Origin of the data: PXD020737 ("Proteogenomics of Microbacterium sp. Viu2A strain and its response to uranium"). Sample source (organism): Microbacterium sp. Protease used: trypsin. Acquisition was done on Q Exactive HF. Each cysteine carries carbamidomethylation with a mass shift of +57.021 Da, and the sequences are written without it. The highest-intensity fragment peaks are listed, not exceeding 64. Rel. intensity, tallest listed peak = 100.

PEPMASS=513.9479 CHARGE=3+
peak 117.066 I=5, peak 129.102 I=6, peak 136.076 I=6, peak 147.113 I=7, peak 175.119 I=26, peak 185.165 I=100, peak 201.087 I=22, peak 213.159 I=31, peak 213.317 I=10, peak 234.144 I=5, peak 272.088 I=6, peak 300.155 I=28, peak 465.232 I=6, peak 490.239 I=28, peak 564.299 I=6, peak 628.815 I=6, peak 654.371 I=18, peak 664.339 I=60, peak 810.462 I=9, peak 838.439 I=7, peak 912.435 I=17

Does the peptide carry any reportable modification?
Nope.

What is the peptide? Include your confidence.
VIAEVVPARDWER
Match confidence: 99%

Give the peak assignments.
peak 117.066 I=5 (n/a), peak 129.102 I=6 (n/a), peak 136.076 I=6 (n/a), peak 147.113 I=7 (n/a), peak 175.119 I=26 (y1), peak 185.165 I=100 (a2), peak 201.087 I=22 (internal AE), peak 213.159 I=31 (b2), peak 213.317 I=10 (n/a), peak 234.144 I=5 (n/a), peak 272.088 I=6 (n/a), peak 300.155 I=28 (internal AEV), peak 465.232 I=6 (y7++), peak 490.239 I=28 (y3), peak 564.299 I=6 (y9++), peak 628.815 I=6 (y10++), peak 654.371 I=18 (n/a), peak 664.339 I=60 (y11++), peak 810.462 I=9 (n/a), peak 838.439 I=7 (n/a), peak 912.435 I=17 (y7-NH3)

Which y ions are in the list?
y1, y3, y7, y9, y10 and y11.

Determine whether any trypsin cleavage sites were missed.
The peptide has 1, after R9.